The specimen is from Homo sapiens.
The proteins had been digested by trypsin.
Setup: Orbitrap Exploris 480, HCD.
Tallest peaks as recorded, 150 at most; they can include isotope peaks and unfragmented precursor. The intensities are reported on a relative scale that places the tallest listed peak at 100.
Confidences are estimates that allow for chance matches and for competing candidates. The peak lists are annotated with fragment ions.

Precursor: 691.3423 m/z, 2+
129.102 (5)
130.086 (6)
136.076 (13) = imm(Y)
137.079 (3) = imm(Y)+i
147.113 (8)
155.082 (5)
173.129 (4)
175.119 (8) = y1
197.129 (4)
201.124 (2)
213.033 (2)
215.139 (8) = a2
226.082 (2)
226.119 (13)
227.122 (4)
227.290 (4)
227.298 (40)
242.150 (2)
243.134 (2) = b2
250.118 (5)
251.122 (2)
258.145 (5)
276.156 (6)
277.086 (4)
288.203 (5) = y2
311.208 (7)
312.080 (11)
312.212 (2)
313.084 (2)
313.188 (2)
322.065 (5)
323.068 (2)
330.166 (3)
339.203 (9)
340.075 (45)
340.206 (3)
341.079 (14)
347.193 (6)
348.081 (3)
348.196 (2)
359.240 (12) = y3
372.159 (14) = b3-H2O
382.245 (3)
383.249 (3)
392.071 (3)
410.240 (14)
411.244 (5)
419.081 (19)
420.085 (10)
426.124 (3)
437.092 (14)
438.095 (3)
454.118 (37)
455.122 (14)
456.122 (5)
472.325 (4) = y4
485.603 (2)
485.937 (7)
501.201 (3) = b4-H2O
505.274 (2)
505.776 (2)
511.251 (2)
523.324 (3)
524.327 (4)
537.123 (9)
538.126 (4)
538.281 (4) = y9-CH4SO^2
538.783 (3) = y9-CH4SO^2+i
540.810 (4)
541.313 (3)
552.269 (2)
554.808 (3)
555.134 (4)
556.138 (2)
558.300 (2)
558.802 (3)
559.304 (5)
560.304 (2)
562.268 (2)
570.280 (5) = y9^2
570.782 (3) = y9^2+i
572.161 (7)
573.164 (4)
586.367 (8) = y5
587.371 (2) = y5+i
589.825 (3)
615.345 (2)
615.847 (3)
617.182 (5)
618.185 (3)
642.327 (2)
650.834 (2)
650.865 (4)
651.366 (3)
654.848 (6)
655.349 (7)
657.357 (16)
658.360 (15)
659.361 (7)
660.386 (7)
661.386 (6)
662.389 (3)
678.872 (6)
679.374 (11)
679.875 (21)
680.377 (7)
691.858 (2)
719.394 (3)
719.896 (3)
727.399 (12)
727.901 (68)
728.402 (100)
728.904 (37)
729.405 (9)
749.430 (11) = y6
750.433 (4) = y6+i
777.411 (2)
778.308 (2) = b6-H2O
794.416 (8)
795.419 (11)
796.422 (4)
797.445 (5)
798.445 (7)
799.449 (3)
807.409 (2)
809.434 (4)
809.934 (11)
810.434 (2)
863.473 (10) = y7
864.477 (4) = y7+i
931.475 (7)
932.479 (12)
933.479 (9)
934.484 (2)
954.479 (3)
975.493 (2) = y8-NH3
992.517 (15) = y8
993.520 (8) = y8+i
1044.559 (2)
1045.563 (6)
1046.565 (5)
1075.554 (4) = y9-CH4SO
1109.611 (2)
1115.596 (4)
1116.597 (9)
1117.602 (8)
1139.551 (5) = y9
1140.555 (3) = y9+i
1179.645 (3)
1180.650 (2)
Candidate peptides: {"EIM(ox)ENYNIALR": "probable, 90%"}
Mods: oxidation on M3
Elemental formula: C59H96N16O20S
Calculated monoisotopic mass: 1380.6708 Da
Precursor error: -0.5 ppm
Explained intensity: 15%
Bonds covered: 9 of 10
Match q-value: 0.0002
Residues the ladder does not order: E1-I2